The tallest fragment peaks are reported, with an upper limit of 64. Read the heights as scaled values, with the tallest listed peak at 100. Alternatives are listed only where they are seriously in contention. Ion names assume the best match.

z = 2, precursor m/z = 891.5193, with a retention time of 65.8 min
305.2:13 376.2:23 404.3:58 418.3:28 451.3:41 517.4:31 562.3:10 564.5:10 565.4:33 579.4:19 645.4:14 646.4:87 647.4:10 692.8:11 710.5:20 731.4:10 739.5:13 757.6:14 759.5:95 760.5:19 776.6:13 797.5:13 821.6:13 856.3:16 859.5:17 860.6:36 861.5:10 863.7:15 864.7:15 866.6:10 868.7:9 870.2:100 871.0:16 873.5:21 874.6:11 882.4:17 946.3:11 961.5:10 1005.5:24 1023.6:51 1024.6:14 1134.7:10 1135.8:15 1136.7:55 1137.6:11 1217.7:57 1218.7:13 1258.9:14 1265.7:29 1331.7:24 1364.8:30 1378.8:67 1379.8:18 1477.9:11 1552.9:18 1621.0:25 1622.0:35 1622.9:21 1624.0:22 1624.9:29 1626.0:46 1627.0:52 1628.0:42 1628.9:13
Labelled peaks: 451.3 -> y1 | 579.4 -> y2 | 710.5 -> y3 | 797.5 -> y4 | 1023.6 -> y6 | 1136.7 -> y7 | 1265.7 -> y8 | 1378.8 -> y9 | 404.3 -> b1 | 517.4 -> b2 | 646.4 -> b3 | 759.5 -> b4 | 1331.7 -> b9 | 562.3 -> y2-NH3 | 1005.5 -> y6-H2O | 376.2 -> a1 | 882.4 -> p-H2O^2+ | 647.4 -> b3 M+1 | 760.5 -> b4 M+1 | 1024.6 -> y6 M+1 | 1137.6 -> y7 M+1 | 1379.8 -> y9 M+1
Assignment: [TMTpro]-VLELEPSMQK[TMTpro]
Est. probability: 0.99
Other candidates: none found
Modifications: a TMTpro tag on the N-terminus and a TMTpro tag on K10 | Formula: C67[13C]14H138N14[15N]4O23S | Calculated monoisotopic mass: 1781.0254 Da | Error: -0.8 ppm | Backbone bonds with an ion: 8 of 9 | Species: Homo sapiens | Precursor neutral mass: 1781.024 Da

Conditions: The origin of the sample is Homo sapiens. Recorded for this sample: material: retina (macular punch inferior to fovea); mixed in multiplex: post-mortem interval 12 h and 18 h, 7 donors; fraction: high pH fraction 29% acetonitrile. Proteolysis was carried out with trypsin. For these measurements the instrument was Orbitrap Eclipse and fragmentation was done by CID. Low-resolution MS/MS; allow 0.5 m/z on fragment masses.